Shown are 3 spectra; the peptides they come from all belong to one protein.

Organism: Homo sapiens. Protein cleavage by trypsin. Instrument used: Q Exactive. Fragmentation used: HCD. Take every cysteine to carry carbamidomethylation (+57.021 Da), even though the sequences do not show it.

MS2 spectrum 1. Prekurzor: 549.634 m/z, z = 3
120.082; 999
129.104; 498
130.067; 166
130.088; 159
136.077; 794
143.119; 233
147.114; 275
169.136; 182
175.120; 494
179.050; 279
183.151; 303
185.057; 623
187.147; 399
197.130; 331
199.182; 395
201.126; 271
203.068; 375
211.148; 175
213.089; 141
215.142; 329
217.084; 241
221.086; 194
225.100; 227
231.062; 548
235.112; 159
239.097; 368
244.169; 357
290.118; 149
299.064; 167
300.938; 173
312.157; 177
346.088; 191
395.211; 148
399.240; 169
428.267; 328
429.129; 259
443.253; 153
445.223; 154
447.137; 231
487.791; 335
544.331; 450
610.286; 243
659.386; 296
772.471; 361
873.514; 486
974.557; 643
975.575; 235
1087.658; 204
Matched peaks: y1 +R = 175.120, y5 = 659.386, y6 +L = 772.471, y7 +T = 873.514, y8 +T = 974.557, y8^2+ = 487.791, y9 +I = 1087.658, y9^2+ = 544.331, b2 +DD = 231.062, b3 +D = 346.088, b4 +T = 447.137, b4-H2O = 429.129, a2 = 203.068, internal DTII = 443.253
Suggested sequence: DDDTIITTLENLKR
Probability correct: 0.99

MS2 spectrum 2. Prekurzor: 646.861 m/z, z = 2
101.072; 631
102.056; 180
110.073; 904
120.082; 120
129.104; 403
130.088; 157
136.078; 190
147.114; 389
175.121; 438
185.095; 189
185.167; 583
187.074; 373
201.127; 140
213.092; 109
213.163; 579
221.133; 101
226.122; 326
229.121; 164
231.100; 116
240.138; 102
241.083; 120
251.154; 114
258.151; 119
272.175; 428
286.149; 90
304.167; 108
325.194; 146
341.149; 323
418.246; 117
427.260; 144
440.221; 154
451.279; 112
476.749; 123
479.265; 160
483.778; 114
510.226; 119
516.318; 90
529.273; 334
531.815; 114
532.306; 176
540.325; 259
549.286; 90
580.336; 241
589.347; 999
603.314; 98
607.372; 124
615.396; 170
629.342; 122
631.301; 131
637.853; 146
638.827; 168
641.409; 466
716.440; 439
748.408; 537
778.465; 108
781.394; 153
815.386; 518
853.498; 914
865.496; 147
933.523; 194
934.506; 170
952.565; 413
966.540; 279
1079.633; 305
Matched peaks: y1 +R = 175.121, y2 +E = 304.167, y4 +LV = 516.318, y5 +V = 615.396, y6 +T = 716.440, y7 +H = 853.498, y7^2+ = 427.260, y8 +V = 952.565, y10^2+ +PQ = 589.347, b2 +DP = 213.092, b3 +Q = 341.149, b4 +V = 440.221, y2-H2O = 286.149, y7-H2O^2+ = 418.246, y9-H2O^2+ = 531.815, y9-NH3^2+ = 532.306, y10-H2O^2+ = 580.336, a2 = 185.095, parent-H2O^2+ = 637.853, imm Q = 101.072, imm E = 102.056, imm H = 110.073
Suggested sequence: DPQVHTVLVER
Probability correct: 0.99

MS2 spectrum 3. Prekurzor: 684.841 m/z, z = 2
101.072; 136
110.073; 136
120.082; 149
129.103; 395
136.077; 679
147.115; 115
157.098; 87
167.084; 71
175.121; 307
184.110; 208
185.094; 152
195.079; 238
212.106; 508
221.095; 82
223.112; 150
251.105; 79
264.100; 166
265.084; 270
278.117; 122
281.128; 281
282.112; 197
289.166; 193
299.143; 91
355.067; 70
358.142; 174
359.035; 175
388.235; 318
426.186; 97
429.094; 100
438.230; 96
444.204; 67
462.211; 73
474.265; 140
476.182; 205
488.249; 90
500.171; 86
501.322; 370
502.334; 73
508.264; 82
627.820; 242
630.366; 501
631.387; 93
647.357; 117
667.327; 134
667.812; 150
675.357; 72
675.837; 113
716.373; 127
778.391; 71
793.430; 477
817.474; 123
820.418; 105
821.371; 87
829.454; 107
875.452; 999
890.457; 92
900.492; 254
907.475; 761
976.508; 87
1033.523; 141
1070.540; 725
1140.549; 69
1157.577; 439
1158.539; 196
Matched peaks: y1 +R = 175.121, y2 +N = 289.166, y3 +V = 388.235, y4 +I = 501.322, y5 +E = 630.366, y6 +Y = 793.430, y7 +N = 907.475, y8 +Y = 1070.540, y9 +S = 1157.577, y10^2+ +P = 627.820, b2 +NP = 212.106, b3 +S = 299.143, y9-NH3 = 1140.549, b2-NH3 = 195.079, b3-H2O = 281.128, b3-NH3 = 282.112, a2 = 184.110, parent-H2O^2+ = 675.837, internal PS-CO = 157.098, internal PS-H2O = 167.084, internal PS = 185.094, internal SY-CO = 223.112, internal SY = 251.105, internal YN = 278.117, imm Y = 136.077
Suggested sequence: NPSYNYEIVNR
Probability correct: 0.99

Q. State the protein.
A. Cytoplasmic dynein 1 heavy chain 1 (DYNC1H1, Q14204).